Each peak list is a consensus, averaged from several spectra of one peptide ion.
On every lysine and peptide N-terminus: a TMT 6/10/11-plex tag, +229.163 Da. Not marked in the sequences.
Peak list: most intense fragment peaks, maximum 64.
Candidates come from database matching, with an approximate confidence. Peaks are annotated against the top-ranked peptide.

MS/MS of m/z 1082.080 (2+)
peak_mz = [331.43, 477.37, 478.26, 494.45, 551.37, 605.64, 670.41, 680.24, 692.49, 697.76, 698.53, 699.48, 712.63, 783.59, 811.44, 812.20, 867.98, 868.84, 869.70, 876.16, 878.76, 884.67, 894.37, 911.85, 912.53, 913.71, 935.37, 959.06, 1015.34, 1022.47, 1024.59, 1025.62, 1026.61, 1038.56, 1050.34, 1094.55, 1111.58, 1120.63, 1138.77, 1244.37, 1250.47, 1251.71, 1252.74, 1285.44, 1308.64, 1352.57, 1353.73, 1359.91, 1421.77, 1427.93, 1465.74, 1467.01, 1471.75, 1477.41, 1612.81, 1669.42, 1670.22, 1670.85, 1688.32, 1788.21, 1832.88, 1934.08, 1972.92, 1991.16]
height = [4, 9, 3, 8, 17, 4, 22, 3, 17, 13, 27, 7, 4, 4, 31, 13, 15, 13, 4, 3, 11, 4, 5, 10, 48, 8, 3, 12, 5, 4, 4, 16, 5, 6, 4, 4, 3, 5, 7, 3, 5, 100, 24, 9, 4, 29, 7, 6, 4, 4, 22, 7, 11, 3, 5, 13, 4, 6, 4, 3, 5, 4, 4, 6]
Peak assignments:
- 477.37: y2
- 605.64: y3
- 692.49: y4
- 878.76: y5
- 1025.62: y6
- 1251.71: y8
- 1352.57: y9
- 1465.74: y10
- 1612.81: y11
- 1832.88: y13
- 331.43: b1
- 494.45: b2
- 551.37: b3
- 698.53: b4
- 811.44: b5
- 912.53: b6
- 1138.77: b8
- 1285.44: b9
- 1471.75: b10
- 680.24: b4-H2O
- 1120.63: b8-H2O
- 670.41: a4
- 783.59: a5
- 884.67: a6
- 478.26: y2 isotope
- 699.48: b4 isotope
- 913.71: b6 isotope
- 1026.61: y6 isotope
- 1252.74: y8 isotope
- 1353.73: y9 isotope
Sequences that fit:
1) TYGFLTPEFWSQTK (secure, 99%)
Monoisotopic mass: 2162.1454 Da
Matched intensity: 70%
Bond coverage: 11 of 13

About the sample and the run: The sample was sourced from Zea mays. The method of fragmentation was CID. MS2 resolution: low (0.5 m/z tolerance).